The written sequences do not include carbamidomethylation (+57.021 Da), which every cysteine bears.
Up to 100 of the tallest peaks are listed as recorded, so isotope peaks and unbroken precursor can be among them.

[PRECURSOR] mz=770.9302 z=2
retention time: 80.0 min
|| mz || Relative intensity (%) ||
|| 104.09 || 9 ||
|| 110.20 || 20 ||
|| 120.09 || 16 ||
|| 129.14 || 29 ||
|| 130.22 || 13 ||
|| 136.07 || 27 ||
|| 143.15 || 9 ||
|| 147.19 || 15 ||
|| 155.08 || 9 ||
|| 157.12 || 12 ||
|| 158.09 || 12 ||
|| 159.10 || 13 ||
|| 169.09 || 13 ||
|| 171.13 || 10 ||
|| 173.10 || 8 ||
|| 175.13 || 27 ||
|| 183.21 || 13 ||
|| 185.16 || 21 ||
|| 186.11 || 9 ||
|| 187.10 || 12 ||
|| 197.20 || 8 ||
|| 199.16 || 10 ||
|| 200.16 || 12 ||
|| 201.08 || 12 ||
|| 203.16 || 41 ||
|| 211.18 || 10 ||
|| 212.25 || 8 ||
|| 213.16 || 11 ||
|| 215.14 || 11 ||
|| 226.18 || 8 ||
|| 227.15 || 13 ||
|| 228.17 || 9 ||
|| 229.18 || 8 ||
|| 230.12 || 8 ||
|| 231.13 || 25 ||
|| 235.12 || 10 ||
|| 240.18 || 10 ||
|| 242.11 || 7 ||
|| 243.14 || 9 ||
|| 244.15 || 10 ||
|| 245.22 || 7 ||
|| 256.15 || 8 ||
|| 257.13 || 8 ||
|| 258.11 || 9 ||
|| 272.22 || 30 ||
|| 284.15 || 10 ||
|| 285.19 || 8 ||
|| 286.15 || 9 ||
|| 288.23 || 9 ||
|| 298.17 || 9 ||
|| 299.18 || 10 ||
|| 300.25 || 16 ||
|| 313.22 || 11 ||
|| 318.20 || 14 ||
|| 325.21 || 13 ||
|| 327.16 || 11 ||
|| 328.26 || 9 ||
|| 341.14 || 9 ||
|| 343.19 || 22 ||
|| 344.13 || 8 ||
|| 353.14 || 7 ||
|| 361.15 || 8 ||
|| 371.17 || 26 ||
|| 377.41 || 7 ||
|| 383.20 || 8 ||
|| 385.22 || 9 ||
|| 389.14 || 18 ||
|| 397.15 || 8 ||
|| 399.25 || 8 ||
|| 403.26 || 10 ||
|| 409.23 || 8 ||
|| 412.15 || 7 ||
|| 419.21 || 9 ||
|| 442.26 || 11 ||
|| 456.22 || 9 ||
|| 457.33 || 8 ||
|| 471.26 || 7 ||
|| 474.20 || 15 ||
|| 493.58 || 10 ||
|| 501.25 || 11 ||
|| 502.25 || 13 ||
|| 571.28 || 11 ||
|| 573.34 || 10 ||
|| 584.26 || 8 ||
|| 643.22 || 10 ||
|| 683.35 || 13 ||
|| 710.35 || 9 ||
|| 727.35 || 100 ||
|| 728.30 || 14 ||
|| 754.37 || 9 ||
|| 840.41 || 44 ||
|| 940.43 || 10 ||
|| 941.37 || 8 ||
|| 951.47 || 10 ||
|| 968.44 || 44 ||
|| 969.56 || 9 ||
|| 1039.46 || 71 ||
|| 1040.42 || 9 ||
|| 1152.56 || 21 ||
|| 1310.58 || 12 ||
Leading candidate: MVSALAQLPENVLR
Certainty: 0.99
Calculated mass: 1539.8443 Da; Backbone bonds with an ion: 10 of 13; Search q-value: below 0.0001; Observed mass: 1539.846 Da; Residues whose order the peaks leave open: M1-V2, P9-E10, N11-V12
Assigned peaks:
mz,ion
157.12,y1-H2O
158.09,y1-NH3
175.13,y1
203.16,a2
213.16,b2-H2O
231.13,b2
288.23,y2
318.20,b3
361.15,a4
371.17,b4-H2O
389.14,b4
474.20,a5
501.25,y4
502.25,b5
573.34,b6
683.35,b7-H2O
710.35,y6-NH3
727.35,y6
728.30,y6 M+1
840.41,y7
951.47,y8-NH3
968.44,y8
969.56,y8 M+1
1039.46,y9
1152.56,y10
1310.58,y12

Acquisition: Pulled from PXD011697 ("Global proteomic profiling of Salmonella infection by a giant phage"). The sample was sourced from Salmonella phage SPN3US. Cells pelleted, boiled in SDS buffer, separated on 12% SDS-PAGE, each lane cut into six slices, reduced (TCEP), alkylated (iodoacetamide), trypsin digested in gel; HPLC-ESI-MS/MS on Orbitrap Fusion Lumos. Conditions of this sample: material: cells; medium: M9CA medium with glucose. Protein cleavage by trypsin. Measured on Orbitrap Fusion Lumos. Low-resolution MS/MS; allow 0.5 m/z on fragment masses.